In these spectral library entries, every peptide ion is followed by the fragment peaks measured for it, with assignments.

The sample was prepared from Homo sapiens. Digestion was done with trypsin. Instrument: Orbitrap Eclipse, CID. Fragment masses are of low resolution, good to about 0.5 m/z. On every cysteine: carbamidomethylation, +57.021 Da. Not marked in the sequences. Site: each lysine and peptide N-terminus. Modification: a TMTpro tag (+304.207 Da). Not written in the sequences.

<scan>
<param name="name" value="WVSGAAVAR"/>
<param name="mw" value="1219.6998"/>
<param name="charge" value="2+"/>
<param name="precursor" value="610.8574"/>
<mz>403.2 438.8 451.4 463.3 480.8 491.3 524.8 529.4 530.4 537.2 544.3 551.6 552.4 575.2 575.8 577.4 578.5 579.4 580.3 583.6 590.1 592.7 595.2 598.4 601.6 602.6 625.9 631.4 660.3 671.2 677.3 682.0 690.6 691.4 692.4 706.8 730.4 731.5 734.4 754.6 761.0 762.3 773.4 782.4 805.5 835.2 836.1 837.1 838.3 876.5 916.5 975.6 991.6 1046.6 1047.6 1059.6 1060.6 1061.6 1062.6 1063.6 1064.6 1065.6 1066.6 1067.7</mz>
<intensity>0.151 0.096 0.078 0.092 0.229 0.283 0.249 1.000 0.064 0.432 0.084 0.093 0.132 0.181 0.152 0.268 0.709 0.072 0.087 0.080 0.440 0.074 0.090 0.071 0.301 0.172 0.093 0.208 0.115 0.070 0.060 0.067 0.100 0.149 0.062 0.076 0.447 0.077 0.070 0.064 0.100 0.131 0.079 0.133 0.118 0.119 0.154 0.175 0.326 0.225 0.098 0.191 0.174 0.197 0.066 0.379 0.423 0.453 0.348 0.517 0.726 0.702 0.783 0.081</intensity>
<assignment>"" "" "" "a1" "" "b1" "" "" "" "" "y6" "" "" "" "" "" "" "" "" "" "" "" "" "" "p-18^2" "" "" "y7" "" "" "b3" "" "" "" "" "" "y8" "y8 M+1" "b4" "" "" "" "" "" "b5" "" "" "" "" "b6" "" "b7" "" "b8" "b8 M+1" "" "" "" "" "" "" "" "" ""</assignment>
</scan>
Estimated probability: 0.99

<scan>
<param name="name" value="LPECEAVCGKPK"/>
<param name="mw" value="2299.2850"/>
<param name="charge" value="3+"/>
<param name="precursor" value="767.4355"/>
<mz>305.3 390.3 418.3 419.3 451.4 508.3 519.5 548.4 549.3 599.7 600.5 644.4 649.2 650.1 684.7 685.6 686.3 691.5 713.4 724.4 736.2 736.8 737.7 740.6 742.0 749.1 750.5 751.5 759.2 829.2 863.3 864.2 877.3 878.1 883.0 933.3 934.2 942.4 943.1 944.1 999.3 1004.6 1005.5 1036.8 1037.6 1038.7 1062.1 1064.2 1065.2 1070.9 1071.8 1072.9 1073.8 1074.7 1103.6 1104.6 1197.8 1198.8 1336.7 1337.7 1380.8 1726.8 1727.9 1729.0</mz>
<intensity>0.049 0.093 0.264 0.068 0.050 0.032 0.055 0.492 0.219 0.158 0.058 0.050 0.059 0.051 0.099 0.033 0.035 0.034 0.032 0.044 0.353 0.041 0.053 0.041 0.036 0.038 0.097 0.047 0.063 0.071 0.063 0.057 0.683 0.322 0.035 0.070 0.048 0.769 0.399 0.051 0.064 0.037 0.053 0.173 0.044 0.048 0.034 0.072 0.046 0.244 0.525 0.927 1.000 0.166 0.083 0.059 0.048 0.071 0.061 0.032 0.035 0.033 0.038 0.033</intensity>
<assignment>"" "a1" "b1" "b1 M+1" "y1" "" "y4^2" "y2" "y2 M+1" "y5^2" "" "b3" "y6^2" "" "y7^2" "" "" "" "" "" "" "" "" "" "" "y8^2" "" "" "" "y9^2" "" "" "b10^2" "" "" "" "" "y11^2" "" "" "" "b6" "" "" "" "" "" "" "" "" "" "" "" "" "b7" "b7 M+1" "y5" "" "" "" "" "" "" ""</assignment>
</scan>
Estimated probability: 0.99

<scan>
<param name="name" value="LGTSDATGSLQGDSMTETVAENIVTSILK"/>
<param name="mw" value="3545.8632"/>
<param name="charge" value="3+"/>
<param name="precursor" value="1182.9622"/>
<mz>418.3 451.3 452.3 564.4 565.4 677.4 678.5 764.5 765.5 849.4 865.5 866.5 950.5 951.5 964.6 965.6 969.7 1007.6 1011.6 1020.2 1069.7 1070.6 1078.7 1094.5 1105.2 1114.2 1191.7 1207.6 1208.6 1283.3 1292.3 1293.2 1294.3 1320.7 1332.9 1333.7 1335.6 1336.7 1341.9 1342.7 1374.7 1383.5 1384.3 1392.0 1392.8 1393.9 1417.9 1418.8 1426.9 1427.6 1474.5 1475.2 1483.5 1484.3 1485.6 1492.9 1507.7 1540.2 1549.0 1549.9 1725.8 1726.8 1955.8 1956.8</mz>
<intensity>0.032 0.316 0.041 0.531 0.121 0.124 0.040 0.147 0.056 0.042 0.184 0.065 0.067 0.030 0.181 0.082 0.033 0.030 0.029 0.066 0.219 0.062 0.043 0.034 0.029 0.043 0.031 0.059 0.040 0.093 1.000 0.386 0.031 0.043 0.096 0.085 0.123 0.070 0.572 0.261 0.034 0.133 0.056 0.259 0.450 0.044 0.185 0.073 0.151 0.037 0.085 0.073 0.694 0.349 0.029 0.052 0.060 0.160 0.519 0.258 0.052 0.035 0.058 0.034</intensity>
<assignment>"b1" "y1" "y1 M+1" "y2" "y2 M+1" "y3" "y3 M+1" "y4" "y4 M+1" "b6" "y5" "y5 M+1" "b7" "b7 M+1" "y6" "y6 M+1" "b17-18^2" "b8" "y16-18^2" "" "b19-18^2 or y17-17^2" "" "" "b9" "b20-18^2" "b20^2" "y8" "b10" "b10 M+1" "b23-18^2" "b23^2" "" "" "y9" "b24-18^2" "" "b11" "b11 M+1" "b24^2" "" "b12-18" "" "" "b25^2 or y10" "" "" "" "" "b26-18^2" "" "" "" "b27-18^2" "" "" "" "b13" "b28-18^2 or b28-17^2" "b28^2" "" "b15" "b15 M+1" "b17" "b17 M+1"</assignment>
</scan>
Estimated probability: 0.99

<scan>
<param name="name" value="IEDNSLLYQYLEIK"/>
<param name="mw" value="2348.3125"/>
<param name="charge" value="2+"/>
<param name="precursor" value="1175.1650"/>
<mz>418.3 451.4 452.4 564.4 565.4 662.4 663.4 693.5 694.5 772.5 776.4 779.5 780.4 806.6 807.5 863.5 937.8 958.6 959.5 969.6 970.6 976.6 977.6 1023.2 1060.8 1074.3 1080.7 1089.6 1090.7 1097.7 1098.7 1101.7 1142.8 1147.6 1155.0 1157.6 1252.7 1253.7 1260.7 1261.7 1322.9 1364.5 1373.8 1374.8 1375.9 1380.8 1381.8 1418.9 1488.0 1543.8 1544.8 1574.0 1657.0 1657.9 1688.0 1689.0 1786.0 1786.9 1803.1 1899.0 1900.0 1901.0 1932.0 1933.0</mz>
<intensity>0.188 0.793 0.166 0.514 0.208 0.647 0.240 0.563 0.177 0.153 0.161 0.758 0.379 0.361 0.212 0.308 0.157 0.291 0.182 0.662 0.360 0.565 0.201 0.200 0.200 0.200 0.267 1.000 0.636 0.488 0.384 0.160 0.189 0.156 0.186 0.374 0.633 0.470 0.671 0.563 0.204 0.242 0.403 0.377 0.171 0.581 0.461 0.232 0.181 0.346 0.396 0.151 0.429 0.397 0.467 0.513 0.500 0.593 0.156 0.417 0.666 0.211 0.182 0.224</intensity>
<assignment>"b1" "y1" "y1 M+1" "y2" "y2 M+1" "b3" "b3 M+1" "y3" "y3 M+1" "" "b4" "" "" "y4" "y4 M+1" "b5" "" "b6-18" "" "y5" "y5 M+1" "b6" "b6 M+1" "" "" "" "y6-17" "b7" "b7 M+1" "y6" "y6 M+1" "" "" "" "" "" "b8" "b8 M+1" "y7" "y7 M+1" "" "" "y8" "y8 M+1" "" "b9" "b9 M+1" "" "" "b10" "b10 M+1" "y10" "b11" "b11 M+1" "y11" "y11 M+1" "b12" "b12 M+1" "y12" "b13" "" "" "y13" "y13 M+1"</assignment>
</scan>
Estimated probability: 0.99

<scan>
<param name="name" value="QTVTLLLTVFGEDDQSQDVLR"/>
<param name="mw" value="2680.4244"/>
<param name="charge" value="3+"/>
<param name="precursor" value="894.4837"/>
<mz>288.2 415.4 480.9 502.3 503.3 537.5 564.3 579.0 588.0 628.6 629.4 630.3 633.4 637.6 638.6 692.2 705.0 711.1 717.4 718.3 739.6 804.8 845.5 847.5 848.5 876.5 882.7 957.6 960.5 961.6 976.9 1005.3 1026.8 1027.6 1073.7 1074.7 1075.5 1076.5 1081.9 1090.8 1121.4 1174.7 1175.7 1188.8 1197.9 1198.7 1204.6 1205.5 1234.5 1243.5 1244.6 1254.4 1255.1 1255.8 1256.8 1261.5 1262.5 1273.7 1274.7 1390.6 1408.6 1409.6 1420.9 1421.9</mz>
<intensity>0.052 0.057 0.127 0.157 0.048 0.077 0.059 0.335 0.082 1.000 0.089 0.098 0.059 0.110 0.037 0.053 0.085 0.191 0.176 0.062 0.084 0.035 0.070 0.124 0.043 0.052 0.048 0.052 0.156 0.080 0.039 0.045 0.148 0.043 0.162 0.065 0.130 0.047 0.036 0.050 0.052 0.083 0.046 0.043 0.177 0.060 0.083 0.035 0.036 0.036 0.053 0.158 0.053 0.204 0.110 0.234 0.117 0.108 0.048 0.037 0.136 0.089 0.089 0.046</intensity>
<assignment>"y2" "" "y8^2 or b6^2" "y4" "y4 M+1" "" "" "b8-18^2" "b8^2" "b9-18^2" "" "y5" "b3" "b9^2" "" "" "y12^2" "b10^2" "y6" "y6 M+1" "b11^2" "y14^2" "y7" "b5" "b5 M+1" "" "" "" "y8 or b6" "" "" "" "b16^2" "" "b7" "" "y9" "y9 M+1" "" "b17^2" "" "b8" "b8 M+1" "" "b19^2" "" "y10" "y10 M+1" "" "y11-18" "" "b20^2" "" "b9-18" "" "y11" "y11 M+1" "b9" "b9 M+1" "y12-18" "y12" "y12 M+1" "b10" "b10 M+1"</assignment>
</scan>
Estimated probability: 0.99